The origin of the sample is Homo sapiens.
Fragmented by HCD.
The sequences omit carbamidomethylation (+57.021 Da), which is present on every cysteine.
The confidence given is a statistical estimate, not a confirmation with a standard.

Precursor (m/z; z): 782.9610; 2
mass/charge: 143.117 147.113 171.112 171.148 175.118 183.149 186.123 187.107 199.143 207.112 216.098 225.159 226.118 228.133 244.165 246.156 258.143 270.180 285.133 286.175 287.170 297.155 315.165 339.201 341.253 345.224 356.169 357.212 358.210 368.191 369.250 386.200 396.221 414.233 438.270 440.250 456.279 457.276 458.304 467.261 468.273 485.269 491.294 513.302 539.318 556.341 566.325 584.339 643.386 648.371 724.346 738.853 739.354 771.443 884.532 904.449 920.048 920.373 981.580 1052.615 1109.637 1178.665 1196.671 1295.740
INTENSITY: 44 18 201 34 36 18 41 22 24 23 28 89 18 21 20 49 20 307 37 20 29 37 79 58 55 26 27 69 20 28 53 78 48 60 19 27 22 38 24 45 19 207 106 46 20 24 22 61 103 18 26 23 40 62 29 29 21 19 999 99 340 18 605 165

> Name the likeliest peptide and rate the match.
VAVVSGAPLQGQLVAR
Reliability: almost certain
Other candidates: none found

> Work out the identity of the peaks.
143.12 a2, 171.11 b2, 171.15 internal VV-CO, 175.12 y1, 187.11 internal VS, 199.14 internal VV, 216.10 internal SGA, 226.12 internal GAP, 246.16 y2, 270.18 b3, 286.18 internal VVS, 315.17 internal VSGA, 339.20 internal PLQ, 341.25 a4, 345.22 y3, 357.21 internal AVVS, 369.25 b4, 396.22 internal PLQG, 438.27 b5-H2O, 456.28 b5, 458.30 y4, 491.29 y9²⁺, 513.30 b6, 556.34 a7, 566.33 b7-H2O, 584.34 b7, 643.39 y6, 648.37 y13²⁺, 771.44 y7, 884.53 y8, 981.58 y9, 1052.62 y10, 1109.64 y11, 1178.67 y12-H2O, 1196.67 y12, 1295.74 y13

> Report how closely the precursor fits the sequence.
By calculation the m/z is 782.9621, which means an error of -1.4 ppm.